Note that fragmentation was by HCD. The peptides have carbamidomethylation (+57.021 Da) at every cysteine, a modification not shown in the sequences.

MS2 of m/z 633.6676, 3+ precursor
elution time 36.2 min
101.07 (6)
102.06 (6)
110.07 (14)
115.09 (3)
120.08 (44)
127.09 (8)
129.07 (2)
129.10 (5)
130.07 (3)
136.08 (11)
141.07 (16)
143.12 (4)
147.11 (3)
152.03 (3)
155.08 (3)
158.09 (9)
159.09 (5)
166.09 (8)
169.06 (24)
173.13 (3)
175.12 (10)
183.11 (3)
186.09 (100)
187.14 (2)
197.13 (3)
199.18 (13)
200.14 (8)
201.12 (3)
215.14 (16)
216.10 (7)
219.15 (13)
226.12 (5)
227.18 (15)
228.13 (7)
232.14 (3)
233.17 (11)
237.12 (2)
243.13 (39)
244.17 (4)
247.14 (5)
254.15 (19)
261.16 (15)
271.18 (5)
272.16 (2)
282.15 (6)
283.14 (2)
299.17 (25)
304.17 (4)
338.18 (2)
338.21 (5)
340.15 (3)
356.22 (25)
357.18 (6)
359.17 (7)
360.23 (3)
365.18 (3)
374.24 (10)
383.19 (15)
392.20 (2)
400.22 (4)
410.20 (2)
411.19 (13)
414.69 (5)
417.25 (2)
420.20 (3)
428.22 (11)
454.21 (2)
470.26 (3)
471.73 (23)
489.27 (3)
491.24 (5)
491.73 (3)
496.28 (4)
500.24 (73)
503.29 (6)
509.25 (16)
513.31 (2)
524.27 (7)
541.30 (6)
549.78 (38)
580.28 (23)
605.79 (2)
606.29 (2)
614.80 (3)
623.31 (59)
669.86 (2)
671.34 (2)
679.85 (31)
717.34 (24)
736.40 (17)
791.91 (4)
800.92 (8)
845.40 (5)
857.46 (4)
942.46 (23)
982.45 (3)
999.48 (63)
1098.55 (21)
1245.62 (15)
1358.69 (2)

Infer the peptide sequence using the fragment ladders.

Precursor m/z 633.6676 at 3+ works out to 1897.981 Da neutral mass.

y series (read from the C-terminus; start 19.018, water plus a proton):
y1 175.12: +156.10 = R
y2 338.18: +163.06 = Y
y4 509.25: +171.07 = tentatively G + N, order unknown
y5 580.28: +71.03 = A
y6 717.34: +137.06 = H
y7 845.40: +128.06 = Q
y8 942.46: +97.06 = P
y9 999.48: +57.02 = G
y10 1098.55: +99.07 = V
y11 1245.62: +147.07 = F
y12 1358.69: +113.07 = L/I
Subtract the last y ion from the whole peptide (MH+): 540.30 = an open gap

b series, N-terminal end first, starting from the mass of a proton (1.007):
b2 186.09: +185.08 = tentatively A + N, or G + Q, order unknown
b3 299.17: +113.08 = L/I
b4 428.22: +129.05 = E
b5 541.30: +113.08 = L/I

So far the sequence reads [gap 185.08]LELLFVGPQHA[gap 171.07]YR, with masses in place of the unread parts. Leu and Ile weigh the same, so both are written L.

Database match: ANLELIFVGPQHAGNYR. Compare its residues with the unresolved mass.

The gap of 185.08 is AN, calculated 185.080.
The gap of 171.07 is GN, calculated 171.064.
Peptide mass: 1897.980 Da (calculated).

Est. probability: 99%
Peak assignments: 186.09 -> b2, 500.24 -> y9^2, 999.48 -> y9, 623.31 -> y11^2, 120.08 -> imm F, 243.13 -> internal LE, 549.78 -> y10^2, 679.85 -> y12^2, 299.17 -> b3, 356.22 -> internal LEL, 717.34 -> y6, 169.06 -> b2-NH3, 580.28 -> y5, 942.46 -> y8, 471.73 -> y8^2, 1098.55 -> y10, 254.15 -> internal VGP, 736.40 -> y13^2, 509.25 -> y4, 215.14 -> internal LE-CO, 227.18 -> internal LI, 1245.62 -> y11, 261.16 -> internal IF, 110.07 -> imm H, 411.19 -> b4-NH3, 199.18 -> internal LI-CO, 219.15 -> internal FV-CO, 428.22 -> b4, 136.08 -> imm Y, 233.17 -> internal IF-CO, 374.24 -> internal LIF, 175.12 -> y1, 158.09 -> a2, 127.09 -> internal GP-CO, 800.92 -> y14^2, 200.14 -> internal NL-CO, 228.13 -> internal NL, 359.17 -> y6^2, 524.27 -> b5-NH3, 357.18 -> internal NLE, 101.07 -> imm Q, 282.15 -> b3-NH3, 503.29 -> internal ELIF, 102.06 -> imm E, 541.30 -> b5, 226.12 -> internal PQ, 247.14 -> internal FV, 338.21 -> internal LEL-H2O, 414.69 -> y7-NH3^2, 271.18 -> a3, 491.24 -> y4-H2O, 845.40 -> y7, 857.46 -> y15^2, 791.91 -> y14-H2O^2, 304.17 -> internal FVG, 400.22 -> a4, 155.08 -> internal GP, 982.45 -> y9-NH3, 614.80 -> y11-NH3^2, 360.23 -> internal IFV, 470.26 -> internal NLEL, 420.20 -> internal GPQH, 491.73 -> y9-NH3^2, 283.14 -> internal GPQ, 338.18 -> y2, 410.20 -> b4-H2O, 513.31 -> a5, 671.34 -> y12-NH3^2, 1358.69 -> y12, 129.07 -> internal AG, 417.25 -> internal IFVG